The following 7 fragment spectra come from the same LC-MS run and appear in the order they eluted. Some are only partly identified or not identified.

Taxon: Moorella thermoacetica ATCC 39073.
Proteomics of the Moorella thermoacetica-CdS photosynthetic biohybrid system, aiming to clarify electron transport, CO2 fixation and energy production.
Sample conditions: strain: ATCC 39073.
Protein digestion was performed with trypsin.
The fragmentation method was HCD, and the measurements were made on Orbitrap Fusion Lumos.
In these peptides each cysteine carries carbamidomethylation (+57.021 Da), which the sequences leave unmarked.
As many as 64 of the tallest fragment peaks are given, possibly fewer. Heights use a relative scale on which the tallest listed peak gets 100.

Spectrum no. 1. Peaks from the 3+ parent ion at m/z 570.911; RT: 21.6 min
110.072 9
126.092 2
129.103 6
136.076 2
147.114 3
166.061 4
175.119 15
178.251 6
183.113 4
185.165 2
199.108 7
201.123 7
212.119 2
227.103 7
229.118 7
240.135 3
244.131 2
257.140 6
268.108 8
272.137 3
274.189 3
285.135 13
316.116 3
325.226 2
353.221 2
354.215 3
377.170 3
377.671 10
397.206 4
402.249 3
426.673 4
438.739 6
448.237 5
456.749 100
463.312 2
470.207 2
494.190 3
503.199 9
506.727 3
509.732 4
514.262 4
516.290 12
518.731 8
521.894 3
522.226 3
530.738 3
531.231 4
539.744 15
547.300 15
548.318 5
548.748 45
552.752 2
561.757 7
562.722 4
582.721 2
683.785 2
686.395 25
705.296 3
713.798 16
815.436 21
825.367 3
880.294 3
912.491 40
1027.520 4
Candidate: FHPEEEKNDPGFAR with a calcium ion in place of two protons (+37.947 Da) (unlocalised) (prob. 0.30)
Observed mass: 1709.711 Da
Peak identities: y1 +R (175.119), y5 (547.300), y12²⁺ (713.798), b2 +FH (285.135), b9²⁺ (582.721), a2 (257.140), Imm-H (110.072)

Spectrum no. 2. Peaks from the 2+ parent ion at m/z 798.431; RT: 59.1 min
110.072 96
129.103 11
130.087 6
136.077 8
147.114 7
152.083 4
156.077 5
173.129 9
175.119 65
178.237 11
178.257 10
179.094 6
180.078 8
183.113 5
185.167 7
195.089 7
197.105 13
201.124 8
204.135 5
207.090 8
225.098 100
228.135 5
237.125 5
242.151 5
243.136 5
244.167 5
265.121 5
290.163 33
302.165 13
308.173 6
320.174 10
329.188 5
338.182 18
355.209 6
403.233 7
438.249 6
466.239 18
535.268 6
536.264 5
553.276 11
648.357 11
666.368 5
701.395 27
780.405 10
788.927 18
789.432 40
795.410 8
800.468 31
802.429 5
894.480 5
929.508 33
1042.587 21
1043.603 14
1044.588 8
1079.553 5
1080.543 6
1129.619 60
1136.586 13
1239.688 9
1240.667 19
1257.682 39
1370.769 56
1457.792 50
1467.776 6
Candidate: HSLQSLEVGQIIDR as its M+1 isotope (prob. 0.99)
Modifications: none; Chemical formula: C68H115N21O23; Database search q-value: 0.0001; Observed mass: 1594.847 Da (M+1 peak)
Peak identities: y1 +R (175.119), y3 +ID (403.233), y6 +GQI (701.395), y7 +V (800.468), y8 +E (929.508), y9 +L (1042.587), y10 +S (1129.619), y11 +Q (1257.682), y12 +L (1370.769), y13 +S (1457.792), b2 +HS (225.098), b3 +L (338.182), b4 +Q (466.239), b5 +S (553.276), b6 +L (666.368), b7 +E (795.410), b8 +V (894.480), b10 +GQ (1079.553), y11-H2O (1239.688), y11-NH3 (1240.667), b2-H2O (207.090), b3-H2O (320.174), b5-H2O (535.268), b6-H2O (648.357), a2 (197.105), a4 (438.249), parent-H2O²⁺ (788.927), parent-NH3²⁺ (789.432), internal-SL-CO (173.129), internal-SL-H2O (183.113), internal-SL (201.124), internal-LQ (242.151), internal-LE (243.136), Imm-H (110.072)

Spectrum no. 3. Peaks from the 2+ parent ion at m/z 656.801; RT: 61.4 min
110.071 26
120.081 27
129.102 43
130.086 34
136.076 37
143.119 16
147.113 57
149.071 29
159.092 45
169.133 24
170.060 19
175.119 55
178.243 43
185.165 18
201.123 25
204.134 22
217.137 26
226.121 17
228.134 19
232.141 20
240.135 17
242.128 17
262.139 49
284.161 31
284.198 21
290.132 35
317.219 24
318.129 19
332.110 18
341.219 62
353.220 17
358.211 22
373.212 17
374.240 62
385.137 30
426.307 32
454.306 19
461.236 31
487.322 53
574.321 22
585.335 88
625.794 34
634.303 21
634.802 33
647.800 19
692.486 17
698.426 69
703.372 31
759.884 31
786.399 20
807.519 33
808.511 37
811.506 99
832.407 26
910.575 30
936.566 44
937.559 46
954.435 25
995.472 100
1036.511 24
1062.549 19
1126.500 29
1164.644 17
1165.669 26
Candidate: WMYEEIGQEK (prob. 0.99)
Modifications: none; Chemical formula: C59H85N13O19S; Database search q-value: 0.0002; Protein match: Xylulose kinase (xylB, Q2RGW8); Location: 111-120; Taxon: Moorella thermoacetica; Observed mass: 1311.587 Da
Peak identities: y1 +K (147.113), y4 +GQE (461.236), y5 +I (574.321), y7 +EE (832.407), y8 +Y (995.472), b2 +WM (318.129), y1-H2O (129.102), y1-NH3 (130.086), a2 (290.132), parent-H2O²⁺ (647.800), Imm-Y (136.076), Imm-W (159.092)

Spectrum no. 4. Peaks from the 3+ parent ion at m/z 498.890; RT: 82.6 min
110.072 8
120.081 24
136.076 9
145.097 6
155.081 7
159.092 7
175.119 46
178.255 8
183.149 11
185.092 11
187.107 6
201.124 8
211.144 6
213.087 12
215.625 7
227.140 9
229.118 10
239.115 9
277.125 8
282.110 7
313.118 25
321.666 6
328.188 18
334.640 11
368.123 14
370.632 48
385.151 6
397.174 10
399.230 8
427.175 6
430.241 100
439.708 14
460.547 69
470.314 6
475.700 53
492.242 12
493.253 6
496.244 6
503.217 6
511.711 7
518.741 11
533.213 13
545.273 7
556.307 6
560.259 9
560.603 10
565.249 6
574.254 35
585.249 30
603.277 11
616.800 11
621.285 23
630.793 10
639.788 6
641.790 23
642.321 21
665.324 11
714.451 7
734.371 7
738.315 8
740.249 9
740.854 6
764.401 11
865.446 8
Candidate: DPLFGGDLPDPSAR with a calcium ion in place of two protons (+37.947 Da) (unlocalised) (prob. 0.90)
Observed mass: 1493.648 Da
Peak identities: y1 +R (175.119), y4 +PSA (430.241), y4²⁺ (215.625), y5 +D (545.273), y6 +P (642.321), y6²⁺ (321.666), y10²⁺ (511.711), y11²⁺ +F (585.249), y12²⁺ +L (641.790), y13³⁺ +P (460.547), b2 +DP (213.087), a2 (185.092), internal-PDPS (397.174), Imm-F (120.081)

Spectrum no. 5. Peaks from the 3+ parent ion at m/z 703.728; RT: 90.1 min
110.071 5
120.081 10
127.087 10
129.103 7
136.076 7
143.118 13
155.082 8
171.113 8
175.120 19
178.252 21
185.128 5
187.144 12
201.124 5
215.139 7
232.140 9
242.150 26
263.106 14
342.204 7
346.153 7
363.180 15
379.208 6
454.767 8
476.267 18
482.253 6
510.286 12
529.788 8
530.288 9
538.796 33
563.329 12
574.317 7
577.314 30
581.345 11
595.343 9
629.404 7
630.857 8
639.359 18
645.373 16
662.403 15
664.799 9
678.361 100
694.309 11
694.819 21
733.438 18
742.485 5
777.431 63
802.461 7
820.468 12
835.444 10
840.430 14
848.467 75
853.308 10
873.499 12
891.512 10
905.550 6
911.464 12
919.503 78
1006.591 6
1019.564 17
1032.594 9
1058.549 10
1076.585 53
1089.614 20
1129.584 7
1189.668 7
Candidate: IQLAHVASAQGLAAVTTIMGR as its M+1 isotope (prob. 0.90)
Modifications: none; Chemical formula: C91H158N28O27S; Observed mass: 2108.162 Da (M+1 peak)
Peak identities: y1 +R (175.120), y2 +G (232.140), y3 +M (363.180), y4 +I (476.267), y5 +T (577.314), y6 +T (678.361), y7 +V (777.431), y8 +A (848.467), y9 +A (919.503), y10 +L (1032.594), y11 +G (1089.614), b2 +IQ (242.150), b5 +LAH (563.329), b6 +V (662.403), b7 +A (733.438), b8 +S (820.468), b9 +A (891.512), b10 +Q (1019.564), b10²⁺ (510.286), b11 +G (1076.585), b11²⁺ (538.796), b12 +L (1189.668), b12²⁺ (595.343), b13²⁺ +A (630.857), b18²⁺ (873.499), y3-NH3 (346.153), b6-NH3 (645.373), b8-H2O (802.461), b11-H2O²⁺ (529.788), b11-NH3²⁺ (530.288), internal-VA-CO (143.118), internal-VA (171.113), internal-LA (185.128), internal-TI-CO (187.144), internal-VT (201.124), internal-TI (215.139), internal-AHVA (379.208), Imm-H (110.071)

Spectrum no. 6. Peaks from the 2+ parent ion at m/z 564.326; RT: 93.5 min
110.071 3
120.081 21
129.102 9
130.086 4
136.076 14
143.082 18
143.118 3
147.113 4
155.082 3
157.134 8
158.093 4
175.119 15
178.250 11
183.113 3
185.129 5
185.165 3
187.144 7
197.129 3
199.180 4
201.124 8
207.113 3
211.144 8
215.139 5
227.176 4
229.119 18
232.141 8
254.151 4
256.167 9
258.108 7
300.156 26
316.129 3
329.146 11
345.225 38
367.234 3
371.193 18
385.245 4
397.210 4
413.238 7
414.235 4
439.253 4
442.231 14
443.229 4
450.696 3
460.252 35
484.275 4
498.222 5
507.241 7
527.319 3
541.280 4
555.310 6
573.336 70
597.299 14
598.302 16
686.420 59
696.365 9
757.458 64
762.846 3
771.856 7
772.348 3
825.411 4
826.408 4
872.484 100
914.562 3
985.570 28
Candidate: AALDALIDLGR (prob. 0.99)
Modifications: none; Chemical formula: C49H86N14O16; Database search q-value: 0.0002; Protein match: Bifunctional protein PyrR (pyrR, Q2RK44); Location: 116-126; Taxon: Moorella thermoacetica; Observed mass: 1126.637 Da
Peak identities: y1 +R (175.119), y2 +G (232.141), y3 +L (345.225), y4 +D (460.252), y5 +I (573.336), y6 +L (686.420), y7 +A (757.458), y8 +D (872.484), y9 +L (985.570), b2 +AA (143.082), b3 +L (256.167), b4 +D (371.193), b5 +A (442.231), b6 +L (555.310), y1-NH3 (158.093), y4-NH3 (443.229), a5 (414.235), a6 (527.319), internal-AL-CO (157.134), internal-AL (185.129), internal-LI-CO (199.180), internal-LD-CO (201.124), internal-LI (227.176), internal-LD (229.119), internal-ALD (300.156), internal-LDAL (413.238)

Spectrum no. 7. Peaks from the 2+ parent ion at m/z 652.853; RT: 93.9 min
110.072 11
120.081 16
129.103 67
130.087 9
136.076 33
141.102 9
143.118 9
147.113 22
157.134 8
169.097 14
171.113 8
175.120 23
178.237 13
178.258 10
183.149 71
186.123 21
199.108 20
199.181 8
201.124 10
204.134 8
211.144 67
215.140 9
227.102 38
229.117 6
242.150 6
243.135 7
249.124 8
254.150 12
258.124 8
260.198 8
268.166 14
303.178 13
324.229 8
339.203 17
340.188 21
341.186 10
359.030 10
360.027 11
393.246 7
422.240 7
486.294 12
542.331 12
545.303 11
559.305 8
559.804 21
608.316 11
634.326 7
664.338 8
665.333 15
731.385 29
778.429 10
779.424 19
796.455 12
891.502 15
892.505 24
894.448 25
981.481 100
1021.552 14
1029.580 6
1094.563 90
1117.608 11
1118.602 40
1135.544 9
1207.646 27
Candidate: PLISYWLEQR (prob. 0.99)
Modifications: none; Chemical formula: C62H93N15O16; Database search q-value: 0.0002; Observed mass: 1303.691 Da
Peak identities: y1 +R (175.120), y2 +Q (303.178), y4 +LE (545.303), y5 +W (731.385), y6 +Y (894.448), y7 +S (981.481), y8 +I (1094.563), y9 +L (1207.646), b2 +PL (211.144), b3 +I (324.229), b4-H2O (393.246), a2 (183.149), internal-IS (201.124), internal-LE-CO (215.140), internal-LE (243.135), Imm-Y (136.076)